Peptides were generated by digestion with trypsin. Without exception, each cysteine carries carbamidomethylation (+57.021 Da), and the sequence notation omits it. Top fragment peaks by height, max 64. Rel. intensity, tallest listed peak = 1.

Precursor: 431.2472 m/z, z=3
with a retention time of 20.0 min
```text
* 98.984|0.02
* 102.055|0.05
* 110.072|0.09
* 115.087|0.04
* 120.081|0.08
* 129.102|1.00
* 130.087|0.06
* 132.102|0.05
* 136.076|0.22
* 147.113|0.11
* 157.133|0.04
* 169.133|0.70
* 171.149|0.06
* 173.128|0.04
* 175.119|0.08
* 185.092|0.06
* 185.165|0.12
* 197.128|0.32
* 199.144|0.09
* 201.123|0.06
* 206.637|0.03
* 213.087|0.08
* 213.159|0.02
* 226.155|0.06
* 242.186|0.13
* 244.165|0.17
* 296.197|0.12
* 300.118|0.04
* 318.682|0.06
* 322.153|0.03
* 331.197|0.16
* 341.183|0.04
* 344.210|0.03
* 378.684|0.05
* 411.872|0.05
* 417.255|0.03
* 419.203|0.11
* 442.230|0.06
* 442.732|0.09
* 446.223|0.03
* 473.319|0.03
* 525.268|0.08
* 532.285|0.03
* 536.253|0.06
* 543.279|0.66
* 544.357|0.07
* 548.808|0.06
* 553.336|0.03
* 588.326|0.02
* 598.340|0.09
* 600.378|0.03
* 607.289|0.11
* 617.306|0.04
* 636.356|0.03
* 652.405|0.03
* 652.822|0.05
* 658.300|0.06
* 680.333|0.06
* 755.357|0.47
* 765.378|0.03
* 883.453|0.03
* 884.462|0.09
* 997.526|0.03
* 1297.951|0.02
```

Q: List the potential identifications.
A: PVVIKPDPDSPK
Confidence: very strong, 99%

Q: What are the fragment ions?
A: [(147.113, "y_1"), (244.165, "y_2"), (331.197, "y_3"), (446.223, "y_4"), (543.279, "y_5"), (658.300, "y_6"), (755.357, "y_7"), (883.453, "y_8"), (442.230, "y_8++"), (197.128, "b_2"), (296.197, "b_3"), (129.102, "y_1-H2O"), (130.087, "y_1-NH3"), (226.155, "y_2-H2O"), (525.268, "y_5-H2O"), (169.133, "a_2"), (171.149, "internal VV-CO"), (185.092, "internal SP"), (185.165, "internal VI-CO"), (199.144, "internal VV"), (213.087, "internal PD"), (213.159, "internal VI"), (242.186, "internal IK"), (300.118, "internal PDS"), (341.183, "internal KPD")]

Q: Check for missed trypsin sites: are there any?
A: No missed cleavages.

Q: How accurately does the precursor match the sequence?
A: The expected m/z is 431.2467, making the error +1.1 ppm.

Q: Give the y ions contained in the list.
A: y1, y2, y3, y4, y5, y6, y7 and y8.